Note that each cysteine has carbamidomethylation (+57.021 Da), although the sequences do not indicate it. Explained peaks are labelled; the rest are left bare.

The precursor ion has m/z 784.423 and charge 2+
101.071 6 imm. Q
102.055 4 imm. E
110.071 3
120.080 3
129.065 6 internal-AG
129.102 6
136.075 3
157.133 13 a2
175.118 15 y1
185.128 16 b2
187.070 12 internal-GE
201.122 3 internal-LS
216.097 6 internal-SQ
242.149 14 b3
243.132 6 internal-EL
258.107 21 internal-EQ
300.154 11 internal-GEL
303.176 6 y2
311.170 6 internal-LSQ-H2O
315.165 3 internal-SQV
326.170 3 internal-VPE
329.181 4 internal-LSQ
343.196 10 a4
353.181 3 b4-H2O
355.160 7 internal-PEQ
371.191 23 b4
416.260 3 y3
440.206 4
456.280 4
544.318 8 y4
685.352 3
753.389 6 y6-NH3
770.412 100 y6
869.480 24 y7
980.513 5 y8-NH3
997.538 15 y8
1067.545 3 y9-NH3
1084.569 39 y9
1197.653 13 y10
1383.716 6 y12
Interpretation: IAGELSQVPEQIQR
ID confidence: 99%
Close rivals: none
Mods: none | Molecular formula: C67H114N20O23 | Theoretical neutral mass: 1566.8366 Da | Matched intensity: 94% | Bond coverage: 11 of 13 | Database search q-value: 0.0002 | Neutral mass: 1566.831 Da

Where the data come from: Cleaved with trypsin. Instrument = Q Exactive HF; fragmentation = HCD.